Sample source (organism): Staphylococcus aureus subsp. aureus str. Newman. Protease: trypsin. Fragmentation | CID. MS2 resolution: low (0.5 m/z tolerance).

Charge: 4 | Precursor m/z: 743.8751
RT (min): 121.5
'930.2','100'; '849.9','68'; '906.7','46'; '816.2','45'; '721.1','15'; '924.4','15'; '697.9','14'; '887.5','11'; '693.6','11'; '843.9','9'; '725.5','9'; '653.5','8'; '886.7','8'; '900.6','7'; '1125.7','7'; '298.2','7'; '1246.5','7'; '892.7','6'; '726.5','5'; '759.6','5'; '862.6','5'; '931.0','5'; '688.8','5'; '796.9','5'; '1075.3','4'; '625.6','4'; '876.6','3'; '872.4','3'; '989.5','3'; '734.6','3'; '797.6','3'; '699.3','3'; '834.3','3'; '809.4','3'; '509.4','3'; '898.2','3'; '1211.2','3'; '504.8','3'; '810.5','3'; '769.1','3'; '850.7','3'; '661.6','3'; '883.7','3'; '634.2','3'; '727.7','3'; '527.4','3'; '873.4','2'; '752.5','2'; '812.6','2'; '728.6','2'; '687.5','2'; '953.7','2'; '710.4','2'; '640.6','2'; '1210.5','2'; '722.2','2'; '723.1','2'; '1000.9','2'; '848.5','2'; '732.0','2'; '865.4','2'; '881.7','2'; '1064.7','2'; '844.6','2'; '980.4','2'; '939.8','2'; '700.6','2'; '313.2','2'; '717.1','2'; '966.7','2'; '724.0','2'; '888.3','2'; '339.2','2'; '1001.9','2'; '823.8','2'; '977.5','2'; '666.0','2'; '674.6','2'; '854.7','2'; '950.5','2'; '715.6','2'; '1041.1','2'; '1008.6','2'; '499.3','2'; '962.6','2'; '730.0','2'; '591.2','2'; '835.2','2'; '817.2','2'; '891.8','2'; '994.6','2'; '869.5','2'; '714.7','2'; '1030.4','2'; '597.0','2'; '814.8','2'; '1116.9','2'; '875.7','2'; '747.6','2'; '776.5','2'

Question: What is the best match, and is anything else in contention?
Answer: ALAGLTGLDTHQADDGMPLVMLHTTDLR[+10.0083]
Confidence: confident, 99%

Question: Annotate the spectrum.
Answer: 298.2 -> y2; 313.2 -> b4; 527.4 -> b6; 721.1 -> y19 3+; 752.5 -> y6; 816.2 -> y22 3+; 843.9 -> y23-H2O 3+; 849.9 -> y23 3+; 862.6 -> y15 2+; 865.4 -> y7; 887.5 -> y24 3+; 898.2 -> y16 2+; 906.7 -> y25 3+; 924.4 -> y26-H2O 3+ or b27-H2O 3+; 930.2 -> y26 3+ or b27 3+